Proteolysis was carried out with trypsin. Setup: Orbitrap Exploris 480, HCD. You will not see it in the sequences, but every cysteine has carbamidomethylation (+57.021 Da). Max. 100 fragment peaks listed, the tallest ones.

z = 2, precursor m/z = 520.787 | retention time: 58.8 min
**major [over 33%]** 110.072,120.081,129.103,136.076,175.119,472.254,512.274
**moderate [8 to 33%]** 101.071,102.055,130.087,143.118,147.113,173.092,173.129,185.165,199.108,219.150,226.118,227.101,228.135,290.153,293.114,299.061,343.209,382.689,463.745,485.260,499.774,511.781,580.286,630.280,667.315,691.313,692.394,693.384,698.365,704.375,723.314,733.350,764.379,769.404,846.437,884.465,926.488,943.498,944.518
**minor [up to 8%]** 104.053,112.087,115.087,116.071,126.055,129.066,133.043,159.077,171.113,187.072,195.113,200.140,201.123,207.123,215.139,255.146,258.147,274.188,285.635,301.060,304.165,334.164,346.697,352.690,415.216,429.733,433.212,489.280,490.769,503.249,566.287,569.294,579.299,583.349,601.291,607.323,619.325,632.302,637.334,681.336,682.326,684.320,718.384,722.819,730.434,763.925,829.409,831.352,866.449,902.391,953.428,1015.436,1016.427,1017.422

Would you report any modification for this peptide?
Negative.

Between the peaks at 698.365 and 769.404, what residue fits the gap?
The gap comes to 71.039. The residue that fits is alanine (A), residue mass 71.037.

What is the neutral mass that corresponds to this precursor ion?
The calculation (m/z − 1.00728) × 2 returns 1039.559 Da.

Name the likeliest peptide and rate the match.
* PPARFEAPR [99%]

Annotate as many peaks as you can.
102.055 [imm E], 112.087 [imm R-NH3], 120.081 [imm F], 175.119 [y1], 195.113 [b2], 255.146 [y2-NH3], 343.209 [y3], 415.216 [y7-NH3++], 463.745 [y8-NH3++], 472.254 [y4], 511.781 [precursor-H2O++], 512.274 [precursor-NH3++], 619.325 [y5], 681.336 [b6-NH3], 698.365 [b6], 769.404 [b7], 866.449 [b8], 926.488 [y8-NH3], 943.498 [y8]

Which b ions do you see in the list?
b2, b6, b7 and b8.

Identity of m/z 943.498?
The signal at m/z 943.498 corresponds to y8, namely the last 8 residues (PARFEAPR), charge 1+.

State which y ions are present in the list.
y1, y3, y4, y5 and y8.